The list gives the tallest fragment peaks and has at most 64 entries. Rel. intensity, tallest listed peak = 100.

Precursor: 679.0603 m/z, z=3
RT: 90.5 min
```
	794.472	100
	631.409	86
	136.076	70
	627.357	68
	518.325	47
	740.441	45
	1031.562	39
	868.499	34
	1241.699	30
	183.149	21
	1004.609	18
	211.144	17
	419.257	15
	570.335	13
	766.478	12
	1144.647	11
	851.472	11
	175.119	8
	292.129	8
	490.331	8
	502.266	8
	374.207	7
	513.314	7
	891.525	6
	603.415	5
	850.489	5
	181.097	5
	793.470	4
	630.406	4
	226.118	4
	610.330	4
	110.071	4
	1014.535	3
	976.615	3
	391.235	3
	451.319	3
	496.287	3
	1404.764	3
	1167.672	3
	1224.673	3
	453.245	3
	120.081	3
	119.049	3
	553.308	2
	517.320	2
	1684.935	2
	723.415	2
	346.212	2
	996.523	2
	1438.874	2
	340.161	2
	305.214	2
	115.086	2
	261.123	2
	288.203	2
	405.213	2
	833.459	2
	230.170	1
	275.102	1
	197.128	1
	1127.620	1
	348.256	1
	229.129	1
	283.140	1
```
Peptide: [TMTpro]-NVLYPLYQLGGPQLR (99%)
Mods: a TMTpro tag on the N-terminus | Chemical formula: C89[13C]7H152N22[15N]2O24 | Error: +0.2 ppm | Intensity explained: 93% | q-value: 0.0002 | Protein match: Large ribosomal subunit protein uL23m (Mrpl23, Q63750) | Observed mass: 2034.159 Da | Residues the ladder does not order: P12-Q13
Assigned peaks:
136.076	imm. Y
175.119	y1
183.149	internal PL-CO
211.144	internal PL
226.118	internal PQ
261.123	internal YP
283.140	internal GPQ
288.203	y2
292.129	internal YQ
305.214	whole tag
340.161	internal GGPQ
374.207	internal LYP
405.213	internal LYQ
419.257	b1
490.331	a2
496.287	y4-NH3
502.266	internal PLYQ
513.314	y4
518.325	b2
553.308	y5-NH3
570.335	y5
603.415	a3
610.330	y6-NH3
627.357	y6
631.409	b3
723.415	y7-NH3
740.441	y7
766.478	a4
794.472	b4
851.472	y8-NH3
868.499	y8
891.525	b5
976.615	a6
1004.609	b6
1014.535	y9-NH3
1031.562	y9
1127.620	y10-NH3
1144.647	y10
1167.672	b7
1224.673	y11-NH3
1241.699	y11
1404.764	y12

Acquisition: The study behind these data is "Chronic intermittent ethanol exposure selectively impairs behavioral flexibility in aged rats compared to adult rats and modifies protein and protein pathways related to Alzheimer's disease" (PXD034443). Organism(s): Rattus norvegicus. Experimental condition: material: hippocampus; time: aged (70 weeks old at start); tmt mix: ethanol gavage and water gavage rats; fraction: 21. Proteins were proteolysed with trypsin. Measured on Q Exactive HF.